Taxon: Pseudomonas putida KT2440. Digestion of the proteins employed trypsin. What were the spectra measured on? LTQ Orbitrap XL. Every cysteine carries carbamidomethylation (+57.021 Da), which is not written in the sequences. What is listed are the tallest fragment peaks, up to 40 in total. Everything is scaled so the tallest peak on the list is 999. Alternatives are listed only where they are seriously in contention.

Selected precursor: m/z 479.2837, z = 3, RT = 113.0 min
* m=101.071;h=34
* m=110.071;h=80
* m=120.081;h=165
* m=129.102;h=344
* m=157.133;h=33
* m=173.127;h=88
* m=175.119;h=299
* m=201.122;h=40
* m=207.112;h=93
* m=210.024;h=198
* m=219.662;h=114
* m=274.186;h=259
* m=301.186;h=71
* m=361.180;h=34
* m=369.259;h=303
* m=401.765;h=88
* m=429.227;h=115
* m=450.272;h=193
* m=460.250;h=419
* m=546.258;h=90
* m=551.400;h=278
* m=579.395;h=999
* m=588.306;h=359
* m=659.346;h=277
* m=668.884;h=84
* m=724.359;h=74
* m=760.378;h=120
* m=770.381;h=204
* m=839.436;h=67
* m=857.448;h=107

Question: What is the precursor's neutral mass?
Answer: 1434.829 Da, obtained as 3 × (m/z − 1.00728).

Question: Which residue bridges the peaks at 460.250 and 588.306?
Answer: Gap of 128.056 observed, consistent with residue mass 128.059 for glutamine (Q).

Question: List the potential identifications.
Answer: VRLPLPTAQGEVR
Posterior probability: 0.99

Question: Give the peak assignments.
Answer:
| m/z | ion |
|---|---|
| 101.071 | imm. Q |
| 120.081 | b2-NH3++ |
| 175.119 | y1 |
| 274.186 | y2 |
| 369.259 | b3 |
| 429.227 | y8++ |
| 460.250 | y4 |
| 551.400 | a5 |
| 579.395 | b5 |
| 588.306 | y5 |
| 659.346 | y6 |
| 668.884 | y12++ |
| 839.436 | y8-H2O |
| 857.448 | y8 |

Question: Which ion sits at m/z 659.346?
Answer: The peak at m/z 659.346 is assigned to y6, which represents the last 6 residues (AQGEVR), charge 1+.

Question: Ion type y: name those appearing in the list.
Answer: y1, y2, y4, y5, y6, y8 and y12.